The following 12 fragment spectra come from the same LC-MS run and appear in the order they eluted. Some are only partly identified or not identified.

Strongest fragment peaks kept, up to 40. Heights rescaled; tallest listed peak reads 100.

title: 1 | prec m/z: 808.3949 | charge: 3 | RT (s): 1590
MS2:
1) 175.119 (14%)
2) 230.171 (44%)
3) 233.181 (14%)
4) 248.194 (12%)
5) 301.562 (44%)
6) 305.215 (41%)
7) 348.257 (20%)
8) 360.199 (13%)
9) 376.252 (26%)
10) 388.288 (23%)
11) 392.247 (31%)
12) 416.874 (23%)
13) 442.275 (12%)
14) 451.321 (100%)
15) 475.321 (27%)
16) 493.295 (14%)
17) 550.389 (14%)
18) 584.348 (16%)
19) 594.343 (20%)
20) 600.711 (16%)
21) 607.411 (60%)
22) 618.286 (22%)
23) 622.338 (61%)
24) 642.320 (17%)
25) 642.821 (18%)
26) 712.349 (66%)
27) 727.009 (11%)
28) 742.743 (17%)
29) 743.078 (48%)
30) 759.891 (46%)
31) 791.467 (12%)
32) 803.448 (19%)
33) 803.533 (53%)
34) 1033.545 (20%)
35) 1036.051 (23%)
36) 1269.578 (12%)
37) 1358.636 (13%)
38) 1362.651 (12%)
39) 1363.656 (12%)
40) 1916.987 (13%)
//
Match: [+304.2071]-STEPSHS[+79.9663]RDAS[+79.9663]PVGVK[+304.2071] picked at isotope +1 (leaning); else [+304.2071]-STEPS[+79.9663]HSRDAS[+79.9663]PVGVK[+304.2071] picked at isotope +1 (doubtful)
Protein's organism: Mus musculus
What each peak is, assuming the first:
ion	m/z
tag ion	305.215
b1+	392.247
y1+	451.321
b2+	493.295
y2+	550.389
a3+	594.343
y3+	607.411
b3+	622.338
b9-H3PO4++	642.320
b9-H3PO4++ 13C	642.821
y11-H3PO4++	759.891
y5+	803.533

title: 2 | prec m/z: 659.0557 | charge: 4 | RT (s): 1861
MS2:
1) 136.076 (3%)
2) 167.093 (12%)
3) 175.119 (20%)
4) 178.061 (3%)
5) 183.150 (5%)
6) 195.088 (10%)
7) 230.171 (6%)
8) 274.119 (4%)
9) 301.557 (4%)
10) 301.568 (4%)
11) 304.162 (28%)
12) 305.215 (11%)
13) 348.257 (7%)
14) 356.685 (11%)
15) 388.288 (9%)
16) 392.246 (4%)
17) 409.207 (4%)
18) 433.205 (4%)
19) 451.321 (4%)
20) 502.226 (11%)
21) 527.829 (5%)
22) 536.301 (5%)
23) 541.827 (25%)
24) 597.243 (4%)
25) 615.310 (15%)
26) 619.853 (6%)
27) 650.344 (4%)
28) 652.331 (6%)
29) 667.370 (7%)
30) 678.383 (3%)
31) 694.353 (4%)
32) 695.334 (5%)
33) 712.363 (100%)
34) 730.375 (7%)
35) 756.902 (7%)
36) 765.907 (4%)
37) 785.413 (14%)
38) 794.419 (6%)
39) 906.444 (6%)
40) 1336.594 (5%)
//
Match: [+304.2071]-SGSNK[+304.2071]SS[+79.9663]YEGHPLS[+79.9663]EER picked at isotope +1 (tentative); else [+304.2071]-SGSNK[+304.2071]S[+79.9663]SYEGHPLS[+79.9663]EER picked at isotope +1 (tentative)
Protein's organism: Mus musculus
What each peak is, assuming the first:
ion	m/z
imm Y	136.076
internal GH-CO	167.093
y1+	175.119
internal GH	195.088
y2+	304.162
tag ion	305.215
y6-H3PO4++	356.685
b1+	392.246
y3+	433.205
y4-H3PO4+	502.226
b3+	536.301
b5++	541.827
y5-H3PO4+	615.310
b7-H3PO4++	619.853
b4+	650.344
y6-H3PO4+	712.363
b9-H3PO4++	765.907
b10-H3PO4++	794.419
y8-H3PO4+	906.444

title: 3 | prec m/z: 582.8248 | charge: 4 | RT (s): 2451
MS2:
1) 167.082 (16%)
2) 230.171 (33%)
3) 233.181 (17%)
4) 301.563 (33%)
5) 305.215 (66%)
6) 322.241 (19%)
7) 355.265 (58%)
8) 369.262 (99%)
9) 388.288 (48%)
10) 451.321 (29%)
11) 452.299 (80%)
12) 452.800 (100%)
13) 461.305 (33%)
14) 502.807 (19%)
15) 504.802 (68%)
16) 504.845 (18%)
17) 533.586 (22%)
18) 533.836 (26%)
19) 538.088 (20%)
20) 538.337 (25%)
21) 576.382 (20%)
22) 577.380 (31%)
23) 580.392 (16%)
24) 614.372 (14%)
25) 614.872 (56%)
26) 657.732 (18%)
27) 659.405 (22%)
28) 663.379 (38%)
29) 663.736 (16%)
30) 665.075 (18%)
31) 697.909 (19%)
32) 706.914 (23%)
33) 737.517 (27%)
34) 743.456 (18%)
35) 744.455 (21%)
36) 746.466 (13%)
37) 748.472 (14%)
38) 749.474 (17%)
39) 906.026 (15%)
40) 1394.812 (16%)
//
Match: unassigned

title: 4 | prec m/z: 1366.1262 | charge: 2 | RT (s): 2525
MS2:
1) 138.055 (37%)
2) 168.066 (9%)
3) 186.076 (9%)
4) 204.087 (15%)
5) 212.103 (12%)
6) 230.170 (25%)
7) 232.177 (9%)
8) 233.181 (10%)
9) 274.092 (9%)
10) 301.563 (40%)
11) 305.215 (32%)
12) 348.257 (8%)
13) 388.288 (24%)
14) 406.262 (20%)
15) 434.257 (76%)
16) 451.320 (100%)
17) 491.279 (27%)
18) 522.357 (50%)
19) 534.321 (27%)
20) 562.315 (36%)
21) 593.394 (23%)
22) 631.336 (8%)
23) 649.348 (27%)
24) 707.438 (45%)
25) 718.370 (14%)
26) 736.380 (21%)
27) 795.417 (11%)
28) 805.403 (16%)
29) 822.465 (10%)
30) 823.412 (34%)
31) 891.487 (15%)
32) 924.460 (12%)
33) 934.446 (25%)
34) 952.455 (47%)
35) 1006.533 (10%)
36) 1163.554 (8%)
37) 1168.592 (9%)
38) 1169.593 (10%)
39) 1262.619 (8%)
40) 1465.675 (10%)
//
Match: [+304.2071]-EGASSSEPNVSDYNS[+79.9663]DNAAK[+304.2071] picked at isotope +1 (confident)
Theoretical neutral mass: 2729.2315 Da | Protein's organism: Mus musculus
What each peak is:
ion	m/z
internal PN	212.103
tag ion	305.215
a1+	406.262
b1+	434.257
y1+	451.320
b2+	491.279
y2+	522.357
a3+	534.321
b3+	562.315
y3+	593.394
b4-H2O+	631.336
b4+	649.348
y4+	707.438
b5-H2O+	718.370
b5+	736.380
a6+	795.417
b6-H2O+	805.403
y5+	822.465
b6+	823.412
y6-H3PO4+	891.487
a7+	924.460
b7-H2O+	934.446
b7+	952.455
b9+	1163.554
y8-H3PO4+	1168.592
y8-H3PO4+ 13C	1169.593
b10+	1262.619

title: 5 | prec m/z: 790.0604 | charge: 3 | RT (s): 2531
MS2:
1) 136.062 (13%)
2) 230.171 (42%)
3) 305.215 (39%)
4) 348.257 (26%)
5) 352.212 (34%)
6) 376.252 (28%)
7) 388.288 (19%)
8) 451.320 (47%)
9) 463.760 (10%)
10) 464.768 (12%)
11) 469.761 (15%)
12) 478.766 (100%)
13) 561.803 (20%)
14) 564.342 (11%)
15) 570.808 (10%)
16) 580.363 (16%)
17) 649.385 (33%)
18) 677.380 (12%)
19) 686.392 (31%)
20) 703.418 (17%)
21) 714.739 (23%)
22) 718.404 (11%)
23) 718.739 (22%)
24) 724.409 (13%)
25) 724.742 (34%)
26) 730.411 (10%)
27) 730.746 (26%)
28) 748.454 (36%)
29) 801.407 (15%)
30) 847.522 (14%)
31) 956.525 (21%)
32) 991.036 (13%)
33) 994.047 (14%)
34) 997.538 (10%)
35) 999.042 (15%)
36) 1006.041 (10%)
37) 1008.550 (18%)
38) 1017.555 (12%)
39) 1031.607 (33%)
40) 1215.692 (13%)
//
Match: [+304.2071]-AGGGRPSS[+79.9663]PSPSVVS[+79.9663]EK[+304.2071] picked at isotope +1 (fairly confident); else [+304.2071]-AGGGRPS[+79.9663]SPSPSVVS[+79.9663]EK[+304.2071] picked at isotope +1 (doubtful)
Theoretical neutral mass: 2366.1530 Da | Protein's organism: Mus musculus
What each peak is, assuming the first:
ion	m/z
tag ion	305.215
a1+	348.257
b5++	352.212
b1+	376.252
y1+	451.320
b8-H3PO4++	478.766
b10-H3PO4++	570.808
y2+	580.363
y3-H3PO4+	649.385
b5-NH3+	686.392
b5+	703.418
y4-H3PO4+	748.454
y5-H3PO4+	847.522
b8-H3PO4+	956.525
y7-H3PO4+	1031.607
y9-H3PO4+	1215.692

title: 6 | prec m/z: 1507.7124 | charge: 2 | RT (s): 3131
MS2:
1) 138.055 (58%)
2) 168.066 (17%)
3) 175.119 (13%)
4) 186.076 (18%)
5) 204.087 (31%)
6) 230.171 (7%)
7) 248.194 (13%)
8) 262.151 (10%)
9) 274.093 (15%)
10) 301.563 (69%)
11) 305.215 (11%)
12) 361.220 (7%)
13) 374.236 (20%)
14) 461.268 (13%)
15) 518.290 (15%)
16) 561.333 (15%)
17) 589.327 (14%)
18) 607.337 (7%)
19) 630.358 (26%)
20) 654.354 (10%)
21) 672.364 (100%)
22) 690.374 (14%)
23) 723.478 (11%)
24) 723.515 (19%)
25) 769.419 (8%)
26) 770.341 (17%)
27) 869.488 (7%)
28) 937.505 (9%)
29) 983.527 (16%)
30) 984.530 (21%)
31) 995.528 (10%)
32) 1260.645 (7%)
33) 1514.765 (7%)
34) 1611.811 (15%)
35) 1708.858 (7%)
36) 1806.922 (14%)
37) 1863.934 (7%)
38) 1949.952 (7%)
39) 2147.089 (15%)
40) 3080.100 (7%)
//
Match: [+304.2071]-S[+79.9663]SGATPVSGPPPPSASST[+79.9663]PAGQPTAVSR picked at isotope +2 (doubtful); else [+304.2071]-S[+79.9663]SGATPVS[+79.9663]GPPPPSASSTPAGQPTAVSR picked at isotope +2 (doubtful); else [+304.2071]-SS[+79.9663]GATPVSGPPPPSASST[+79.9663]PAGQPTAVSR picked at isotope +2 (doubtful); else [+304.2071]-S[+79.9663]SGATPVSGPPPPS[+79.9663]ASSTPAGQPTAVSR picked at isotope +2 (doubtful)
What each peak is, assuming the first:
ion	m/z
y1+	175.119
y2+	262.151
tag ion	305.215
y3+	361.220
b2-H3PO4+	461.268
b3-H3PO4+	518.290
b4-H3PO4+	589.327
y6+	630.358
b5-H3PO4+	690.374
b5-H2O+	770.341
y10+	983.527
y10+ 13C	984.530

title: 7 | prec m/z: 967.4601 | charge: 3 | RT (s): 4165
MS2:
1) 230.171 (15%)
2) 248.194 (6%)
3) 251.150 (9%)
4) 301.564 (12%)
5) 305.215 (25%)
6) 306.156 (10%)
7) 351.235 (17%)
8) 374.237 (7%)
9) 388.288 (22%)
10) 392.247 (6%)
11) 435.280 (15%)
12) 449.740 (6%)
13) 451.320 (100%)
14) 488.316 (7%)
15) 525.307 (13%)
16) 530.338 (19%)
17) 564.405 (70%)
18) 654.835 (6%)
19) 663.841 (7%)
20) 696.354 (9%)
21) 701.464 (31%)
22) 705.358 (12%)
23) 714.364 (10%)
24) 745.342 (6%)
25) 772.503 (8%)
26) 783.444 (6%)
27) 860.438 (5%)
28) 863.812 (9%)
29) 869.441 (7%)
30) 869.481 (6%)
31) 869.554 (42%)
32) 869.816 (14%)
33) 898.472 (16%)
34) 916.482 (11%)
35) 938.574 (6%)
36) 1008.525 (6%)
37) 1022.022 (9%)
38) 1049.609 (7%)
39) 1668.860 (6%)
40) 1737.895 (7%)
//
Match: [+304.2071]-SRPSS[+79.9663]DLNNS[+79.9663]TLQS[+79.9663]PAHLK[+304.2071] (doubtful); else [+304.2071]-SRPSS[+79.9663]DLNNST[+79.9663]LQS[+79.9663]PAHLK[+304.2071] (doubtful); else [+304.2071]-SRPS[+79.9663]SDLNNS[+79.9663]TLQS[+79.9663]PAHLK[+304.2071] (doubtful); else [+304.2071]-SRPS[+79.9663]SDLNNST[+79.9663]LQS[+79.9663]PAHLK[+304.2071] (doubtful)
What each peak is, assuming the first:
ion	m/z
internal HL	251.150
tag ion	305.215
internal PAH	306.156
y3++	351.235
b1+	392.247
y5++	435.280
y1+	451.320
b2-H2O+	530.338
y2+	564.405
y3+	701.464
y4+	772.503
y5+	869.554
b6-H3PO4+	916.482
y6-H3PO4+	938.574

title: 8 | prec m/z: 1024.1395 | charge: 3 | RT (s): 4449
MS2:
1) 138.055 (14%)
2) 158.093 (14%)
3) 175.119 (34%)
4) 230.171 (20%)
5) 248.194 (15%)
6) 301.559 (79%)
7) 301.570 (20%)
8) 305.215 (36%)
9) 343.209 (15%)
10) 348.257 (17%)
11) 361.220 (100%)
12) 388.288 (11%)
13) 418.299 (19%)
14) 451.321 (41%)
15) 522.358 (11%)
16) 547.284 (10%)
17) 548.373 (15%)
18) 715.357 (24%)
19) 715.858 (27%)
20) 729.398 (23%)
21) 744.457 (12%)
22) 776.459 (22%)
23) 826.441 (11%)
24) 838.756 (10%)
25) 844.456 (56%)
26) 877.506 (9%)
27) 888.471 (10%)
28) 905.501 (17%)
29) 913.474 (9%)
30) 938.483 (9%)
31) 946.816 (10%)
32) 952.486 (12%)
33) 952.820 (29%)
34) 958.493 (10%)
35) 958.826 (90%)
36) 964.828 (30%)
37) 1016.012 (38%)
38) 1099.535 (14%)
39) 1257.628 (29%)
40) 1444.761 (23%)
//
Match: [+304.2071]-ISRDELS[+79.9663]LEDSSRGES[+79.9663]PVTADVSR picked at isotope +1 (fairly confident)
Theoretical neutral mass: 3068.4025 Da | Protein's organism: Mus musculus
What each peak is:
ion	m/z
y1-NH3+	158.093
y1+	175.119
tag ion	305.215
y3-H2O+	343.209
y3+	361.220
b1+	418.299
y5+	547.284
y14-H3PO4++	715.357
y14-H3PO4++ 13C	715.858
b4+	776.459
y8-H2O+	826.441
y8+	844.456
a5+	877.506
b5-NH3+	888.471
b5+	905.501
y9-H3PO4+	913.474
y11-H3PO4+	1099.535
b10-H3PO4+	1444.761

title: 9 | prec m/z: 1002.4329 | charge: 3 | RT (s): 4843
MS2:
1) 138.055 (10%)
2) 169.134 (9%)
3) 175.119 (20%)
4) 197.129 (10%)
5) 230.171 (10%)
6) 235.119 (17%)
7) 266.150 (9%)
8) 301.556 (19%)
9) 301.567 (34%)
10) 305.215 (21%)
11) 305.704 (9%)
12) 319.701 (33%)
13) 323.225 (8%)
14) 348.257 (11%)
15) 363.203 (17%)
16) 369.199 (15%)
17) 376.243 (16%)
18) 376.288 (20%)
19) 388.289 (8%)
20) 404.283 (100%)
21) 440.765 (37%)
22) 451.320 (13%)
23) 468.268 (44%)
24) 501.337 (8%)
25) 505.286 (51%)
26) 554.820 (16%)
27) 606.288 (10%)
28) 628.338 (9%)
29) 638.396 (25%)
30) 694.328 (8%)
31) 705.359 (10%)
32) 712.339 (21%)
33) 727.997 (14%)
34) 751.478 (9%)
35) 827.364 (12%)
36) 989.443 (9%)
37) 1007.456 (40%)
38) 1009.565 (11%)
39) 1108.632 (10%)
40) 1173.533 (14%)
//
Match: [+304.2071]-VPHLEEVM[+15.9949]S[+79.9663]PVTT[+79.9663]PT[+79.9663]DEDVGHR (leaning); else [+304.2071]-VPHLEEVM[+15.9949]SPVT[+79.9663]T[+79.9663]PT[+79.9663]DEDVGHR (doubtful); else [+304.2071]-VPHLEEVM[+15.9949]S[+79.9663]PVT[+79.9663]TPT[+79.9663]DEDVGHR (doubtful)
Protein's organism: Mus musculus
What each peak is, assuming the first:
ion	m/z
internal PV-CO	169.134
y1+	175.119
internal PV	197.129
internal PH	235.119
tag ion	305.215
b3++	319.701
y3+	369.199
b4++	376.243
a1+	376.288
b1+	404.283
b5++	440.765
y4+	468.268
b2+	501.337
b6++	505.286
b7++	554.820
internal PHLEE	606.288
b8++	628.338
b3+	638.396
y6-H2O+	694.328
internal PHLEEV	705.359
y6+	712.339
b4+	751.478
y7+	827.364
y9-H3PO4+	1007.456
b6+	1009.565
b7+	1108.632

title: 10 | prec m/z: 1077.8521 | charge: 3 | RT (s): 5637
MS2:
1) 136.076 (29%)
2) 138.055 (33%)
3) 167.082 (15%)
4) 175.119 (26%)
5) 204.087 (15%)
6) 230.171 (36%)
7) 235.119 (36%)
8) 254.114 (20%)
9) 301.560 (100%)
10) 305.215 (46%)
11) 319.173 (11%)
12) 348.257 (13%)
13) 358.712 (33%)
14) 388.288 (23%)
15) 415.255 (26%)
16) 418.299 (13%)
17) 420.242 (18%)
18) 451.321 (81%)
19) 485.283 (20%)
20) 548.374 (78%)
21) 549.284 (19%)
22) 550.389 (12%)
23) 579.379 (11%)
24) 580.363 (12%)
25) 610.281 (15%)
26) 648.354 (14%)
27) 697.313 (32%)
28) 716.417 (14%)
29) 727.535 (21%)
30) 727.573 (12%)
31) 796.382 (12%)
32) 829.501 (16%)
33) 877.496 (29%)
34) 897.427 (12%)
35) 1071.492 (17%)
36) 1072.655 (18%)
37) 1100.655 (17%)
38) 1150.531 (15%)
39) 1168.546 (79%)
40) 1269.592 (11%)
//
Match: [+304.2071]-RWS[+79.9663]LASLPSSGYGTNTPSSTVSSSSSSR picked at isotope +1 (fairly confident)
Theoretical neutral mass: 3229.5213 Da | Protein's organism: Mus musculus
What each peak is:
ion	m/z
imm Y	136.076
y1+	175.119
tag ion	305.215
b3-H3PO4++	358.712
b4-H3PO4++	415.255
y6+	610.281
y7+	697.313
b3-H3PO4+	716.417
y8+	796.382
b4-H3PO4+	829.501
y9+	897.427
y11+	1071.492
b7-H3PO4+	1100.655
y12-H2O+	1150.531
y12+	1168.546
y13+	1269.592

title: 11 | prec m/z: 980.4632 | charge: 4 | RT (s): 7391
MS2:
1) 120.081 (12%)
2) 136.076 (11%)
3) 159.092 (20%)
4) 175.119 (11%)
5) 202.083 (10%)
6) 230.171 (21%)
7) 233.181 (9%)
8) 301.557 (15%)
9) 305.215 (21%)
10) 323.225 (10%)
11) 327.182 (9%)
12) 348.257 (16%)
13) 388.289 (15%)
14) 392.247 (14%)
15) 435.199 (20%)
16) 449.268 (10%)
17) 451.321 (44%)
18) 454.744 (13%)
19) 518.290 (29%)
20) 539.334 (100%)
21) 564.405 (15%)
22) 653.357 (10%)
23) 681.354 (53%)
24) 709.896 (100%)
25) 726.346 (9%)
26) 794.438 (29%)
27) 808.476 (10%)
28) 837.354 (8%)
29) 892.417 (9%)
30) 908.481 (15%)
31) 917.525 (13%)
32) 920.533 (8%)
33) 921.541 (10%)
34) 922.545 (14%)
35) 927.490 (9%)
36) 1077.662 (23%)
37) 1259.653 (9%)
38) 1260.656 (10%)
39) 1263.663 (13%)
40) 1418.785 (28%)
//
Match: [+304.2071]-SGS[+79.9663]YLNSSINSAWSEHS[+79.9663]LDPEDIRDELK[+304.2071] picked at isotope +1 (doubtful); else [+304.2071]-SGS[+79.9663]YLNSSINSAWS[+79.9663]EHSLDPEDIRDELK[+304.2071] picked at isotope +1 (doubtful); else [+304.2071]-SGS[+79.9663]YLNSS[+79.9663]INSAWSEHSLDPEDIRDELK[+304.2071] picked at isotope +1 (doubtful); else [+304.2071]-SGS[+79.9663]YLNSSINS[+79.9663]AWSEHSLDPEDIRDELK[+304.2071] picked at isotope +1 (doubtful)
What each peak is, assuming the first:
ion	m/z
imm Y	136.076
imm W	159.092
internal NS	202.083
tag ion	305.215
b1+	392.247
b2+	449.268
y1+	451.321
b3-H3PO4+	518.290
y6++	539.334
y2+	564.405
b4-H3PO4+	681.354
y9++	709.896
internal PEDIRD	726.346
b5-H3PO4+	794.438
y4+	808.476
b5+	892.417
b6-H3PO4+	908.481
y6+	1077.662
y9+	1418.785

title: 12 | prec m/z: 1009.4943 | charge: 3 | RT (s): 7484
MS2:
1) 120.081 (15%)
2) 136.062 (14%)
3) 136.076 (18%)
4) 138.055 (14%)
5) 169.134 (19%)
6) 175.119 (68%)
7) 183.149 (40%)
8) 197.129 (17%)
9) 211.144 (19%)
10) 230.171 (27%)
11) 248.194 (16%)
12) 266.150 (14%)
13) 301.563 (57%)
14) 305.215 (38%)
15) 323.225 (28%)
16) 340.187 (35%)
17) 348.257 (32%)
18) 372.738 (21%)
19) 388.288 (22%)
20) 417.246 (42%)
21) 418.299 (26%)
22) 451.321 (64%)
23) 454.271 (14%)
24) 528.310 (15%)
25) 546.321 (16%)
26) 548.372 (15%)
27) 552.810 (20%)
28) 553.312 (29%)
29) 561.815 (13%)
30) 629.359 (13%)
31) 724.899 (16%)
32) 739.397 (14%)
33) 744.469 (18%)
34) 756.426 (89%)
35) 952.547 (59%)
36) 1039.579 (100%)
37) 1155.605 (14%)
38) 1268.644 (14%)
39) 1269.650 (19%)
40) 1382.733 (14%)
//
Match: [+304.2071]-IRTS[+79.9663]YQSLT[+79.9663]ELNDSPVPLELER picked at isotope +2 (tentative); else [+304.2071]-IRT[+79.9663]SYQSLT[+79.9663]ELNDSPVPLELER picked at isotope +2 (doubtful)
What each peak is, assuming the first:
ion	m/z
imm Y	136.076
internal PV-CO	169.134
y1+	175.119
internal PL-CO	183.149
internal PV	197.129
internal PL	211.144
tag ion	305.215
internal PLE	340.187
b4-H3PO4++	372.738
y3+	417.246
b1+	418.299
b5-H3PO4++	454.271
b7-H3PO4++	561.815
y6-NH3+	739.397
b4-H3PO4+	744.469
y6+	756.426
y8+	952.547
y9+	1039.579
y11+	1268.644
y11+ 13C	1269.650

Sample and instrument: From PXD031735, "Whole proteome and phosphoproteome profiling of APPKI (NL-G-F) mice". The biological material was derived from Mus musculus. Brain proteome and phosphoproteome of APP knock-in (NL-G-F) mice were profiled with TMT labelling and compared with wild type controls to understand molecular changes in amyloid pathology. Experimental condition: material: brain. Protease for the digest: trypsin. The fragmentation method was HCD, and the measurements were made on Q Exactive HF.